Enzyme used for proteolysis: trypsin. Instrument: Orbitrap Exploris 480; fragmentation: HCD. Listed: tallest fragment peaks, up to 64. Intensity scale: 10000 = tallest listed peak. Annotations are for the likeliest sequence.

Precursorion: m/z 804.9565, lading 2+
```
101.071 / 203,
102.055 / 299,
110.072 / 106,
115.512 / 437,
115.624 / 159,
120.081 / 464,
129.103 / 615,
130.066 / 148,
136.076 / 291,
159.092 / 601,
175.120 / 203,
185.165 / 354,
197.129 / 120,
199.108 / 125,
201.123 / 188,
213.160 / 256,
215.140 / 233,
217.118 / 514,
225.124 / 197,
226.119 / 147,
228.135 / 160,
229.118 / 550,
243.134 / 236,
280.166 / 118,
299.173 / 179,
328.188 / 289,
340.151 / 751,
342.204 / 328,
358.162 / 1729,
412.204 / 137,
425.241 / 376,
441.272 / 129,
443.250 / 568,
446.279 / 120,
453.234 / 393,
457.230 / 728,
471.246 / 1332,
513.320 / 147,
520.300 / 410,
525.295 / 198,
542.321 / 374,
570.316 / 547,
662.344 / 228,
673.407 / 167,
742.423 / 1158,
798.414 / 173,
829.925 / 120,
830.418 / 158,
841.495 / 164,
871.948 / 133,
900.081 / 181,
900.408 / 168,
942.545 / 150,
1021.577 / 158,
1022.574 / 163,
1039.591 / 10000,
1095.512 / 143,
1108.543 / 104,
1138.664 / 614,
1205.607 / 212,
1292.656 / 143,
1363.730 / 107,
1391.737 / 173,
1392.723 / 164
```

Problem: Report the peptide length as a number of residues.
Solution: Peptide length = 15 residues.

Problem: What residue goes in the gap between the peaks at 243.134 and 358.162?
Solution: Difference 115.028, in line with aspartate (D) (residue mass 115.027).

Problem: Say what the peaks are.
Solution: y1+ (175.120) | y4+ (446.279) | y7+ (742.423) | y8+ (841.495) | y9+ (942.545) | y10+ (1039.591) | y10++ (520.300) | y11+ (1138.664) | b2+ (243.134) | b3+ (358.162) | b4+ (471.246) | b5+ (570.316) | y10-H2O+ (1021.577) | y10-NH3+ (1022.574) | b2-H2O+ (225.124) | b3-H2O+ (340.151) | b4-H2O+ (453.234) | a1+ (102.055) | a2+ (215.140) | a4+ (443.250) | a5+ (542.321) | LV-CO internal (185.165) | VP internal (197.129) | PT internal (199.108) | TV internal (201.123) | LV internal (213.160) | PQ internal (226.119) | LD internal (229.118) | DLV internal (328.188) | LDL internal (342.204) | DLVP internal (425.241) | LDLV internal (441.272) | imm. Q (101.071)

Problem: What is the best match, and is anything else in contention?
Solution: ELDLVPTVPQASLAR - 0.99

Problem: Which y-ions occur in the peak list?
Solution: y1, y4, y7, y8, y9, y10 and y11.

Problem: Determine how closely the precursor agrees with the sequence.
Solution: Calculation gives m/z 804.9514, hence an error of +6.3 ppm.